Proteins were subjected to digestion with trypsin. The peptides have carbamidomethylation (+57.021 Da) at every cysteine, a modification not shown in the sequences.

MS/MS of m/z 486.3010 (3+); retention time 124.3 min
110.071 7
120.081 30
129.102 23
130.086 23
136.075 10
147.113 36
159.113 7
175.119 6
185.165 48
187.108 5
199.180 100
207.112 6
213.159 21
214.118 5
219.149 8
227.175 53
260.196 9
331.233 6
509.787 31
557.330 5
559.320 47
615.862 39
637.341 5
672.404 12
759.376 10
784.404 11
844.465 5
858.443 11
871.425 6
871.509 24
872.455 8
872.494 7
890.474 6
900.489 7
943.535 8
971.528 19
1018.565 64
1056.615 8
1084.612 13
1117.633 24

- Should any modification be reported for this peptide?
  The answer is no.

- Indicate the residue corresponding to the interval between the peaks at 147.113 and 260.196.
  The separation is 113.083, consistent with leucine or isoleucine (L/I) at residue mass 113.084.

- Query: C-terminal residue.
  The residue is lysine (K).

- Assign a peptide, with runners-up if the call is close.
  ILIVFGTRPEAIK, confident

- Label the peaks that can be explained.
  - 120.081: imm(F)
- 129.102: y1-H2O
- 130.086: y1-NH3
- 147.113: y1
- 185.165: internal-IV-CO
- 199.180: a2
- 213.159: internal-IV
- 227.175: b2
- 260.196: y2
- 331.233: y3
- 509.787: y9 2+
- 557.330: y5
- 559.320: y10 2+
- 615.862: y11 2+
- 672.404: y12 2+
- 1018.565: y9
- 1117.633: y10

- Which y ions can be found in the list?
  y1, y2, y3, y5, y9, y10, y11 and y12.

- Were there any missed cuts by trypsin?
  No, none.

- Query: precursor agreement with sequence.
  The mass error is -0.1 ppm, as the calculated m/z is 486.3011.